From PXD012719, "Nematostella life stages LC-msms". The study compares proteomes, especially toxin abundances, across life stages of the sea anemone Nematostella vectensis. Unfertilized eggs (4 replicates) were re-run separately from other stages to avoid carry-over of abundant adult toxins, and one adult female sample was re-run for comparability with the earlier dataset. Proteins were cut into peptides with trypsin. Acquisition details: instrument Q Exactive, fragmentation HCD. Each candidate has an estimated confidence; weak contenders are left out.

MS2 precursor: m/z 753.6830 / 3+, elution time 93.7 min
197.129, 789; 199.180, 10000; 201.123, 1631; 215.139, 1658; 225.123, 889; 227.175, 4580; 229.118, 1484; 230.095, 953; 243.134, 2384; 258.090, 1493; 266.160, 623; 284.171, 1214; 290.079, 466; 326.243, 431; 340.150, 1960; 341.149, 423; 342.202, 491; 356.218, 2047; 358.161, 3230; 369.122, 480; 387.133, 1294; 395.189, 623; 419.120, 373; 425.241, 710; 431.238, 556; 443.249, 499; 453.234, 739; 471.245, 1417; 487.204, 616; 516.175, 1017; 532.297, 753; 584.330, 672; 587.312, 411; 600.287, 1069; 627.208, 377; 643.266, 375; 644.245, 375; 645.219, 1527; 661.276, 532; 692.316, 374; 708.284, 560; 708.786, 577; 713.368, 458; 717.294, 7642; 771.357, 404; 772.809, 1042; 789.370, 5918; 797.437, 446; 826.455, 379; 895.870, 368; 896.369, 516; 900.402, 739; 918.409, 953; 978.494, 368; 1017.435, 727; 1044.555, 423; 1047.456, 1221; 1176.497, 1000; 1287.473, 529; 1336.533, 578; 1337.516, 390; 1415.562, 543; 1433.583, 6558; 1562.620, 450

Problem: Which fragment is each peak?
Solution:
199.180 → a2
201.123 → int(LD-CO)
215.139 → int(IE-CO)
225.123 → int(IE-H2O)
227.175 → b2
229.118 → int(LD)
230.095 → int(PC(cam)-CO)
243.134 → int(IE)
258.090 → int(PC(cam))
266.160 → y2-H2O
284.171 → y2
290.079 → int(C(cam)E)
340.150 → int(ELD-H2O)
342.202 → int(LDL)
356.218 → b3
358.161 → int(ELD)
369.122 → int(EPC(cam)-H2O)
387.133 → int(EPC(cam))
395.189 → y6^2+
419.120 → int(C(cam)EE)
431.238 → y3
471.245 → int(IELD)
516.175 → int(EPC(cam)E)
584.330 → b5
643.266 → int(PC(cam)TFH)
645.219 → int(PC(cam)EEE)
692.316 → y5
708.284 → y11-H2O^2+
708.786 → y11-NH3^2+
717.294 → y11^2+
771.357 → y6-H2O
772.809 → y12-H2O^2+
789.370 → y6
826.455 → b7
895.870 → y14^2+
896.369 → y14^2+ M+1
900.402 → y7-H2O
918.409 → y7
1047.456 → y8
1176.497 → y9
1336.533 → y10
1415.562 → y11-H2O
1433.583 → y11
1562.620 → y12

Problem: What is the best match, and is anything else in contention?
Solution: LIELDLEPC(cam)EEEPC(cam)TFHK [very high]